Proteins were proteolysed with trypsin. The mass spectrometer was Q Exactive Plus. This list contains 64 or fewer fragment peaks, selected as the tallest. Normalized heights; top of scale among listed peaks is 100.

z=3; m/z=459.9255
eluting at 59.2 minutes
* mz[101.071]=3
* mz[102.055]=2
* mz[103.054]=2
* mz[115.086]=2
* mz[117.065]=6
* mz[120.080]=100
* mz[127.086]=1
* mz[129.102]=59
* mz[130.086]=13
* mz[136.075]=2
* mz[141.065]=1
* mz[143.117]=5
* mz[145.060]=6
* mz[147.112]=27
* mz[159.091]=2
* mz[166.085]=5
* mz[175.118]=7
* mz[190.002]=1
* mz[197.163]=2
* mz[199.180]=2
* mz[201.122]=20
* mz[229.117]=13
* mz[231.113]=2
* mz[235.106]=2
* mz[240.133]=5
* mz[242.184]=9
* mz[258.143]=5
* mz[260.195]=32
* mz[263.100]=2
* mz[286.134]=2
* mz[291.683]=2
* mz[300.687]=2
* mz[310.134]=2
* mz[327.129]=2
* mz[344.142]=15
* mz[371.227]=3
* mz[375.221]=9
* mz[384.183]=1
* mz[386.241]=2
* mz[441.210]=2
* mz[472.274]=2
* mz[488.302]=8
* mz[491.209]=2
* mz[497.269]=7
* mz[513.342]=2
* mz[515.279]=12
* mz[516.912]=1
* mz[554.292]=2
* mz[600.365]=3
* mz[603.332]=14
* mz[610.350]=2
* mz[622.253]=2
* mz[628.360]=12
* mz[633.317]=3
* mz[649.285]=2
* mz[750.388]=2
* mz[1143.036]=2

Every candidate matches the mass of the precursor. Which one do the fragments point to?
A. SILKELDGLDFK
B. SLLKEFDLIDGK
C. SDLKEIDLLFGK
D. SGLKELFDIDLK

D = SGLKELFDIDLK.

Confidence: near certain, 99%
Fragment matches:
mz,ion
102.055,E immonium
117.065,a2+
120.080,F immonium
129.102,y1-H2O+
130.086,y1-NH3+
145.060,b2+
147.112,y1+
201.122,int(DI-CO)
229.117,int(DI)
235.106,int(FD-CO)
240.133,b3-H2O+
242.184,y2-H2O+
258.143,b3+
260.195,y2+
263.100,int(FD)
344.142,int(DID)
371.227,int(LKE)
375.221,y3+
386.241,b4+
488.302,y4+
491.209,int(FDID)
497.269,b5-H2O+
515.279,b5+
600.365,a6+
603.332,y5+
610.350,b6-H2O+
628.360,b6+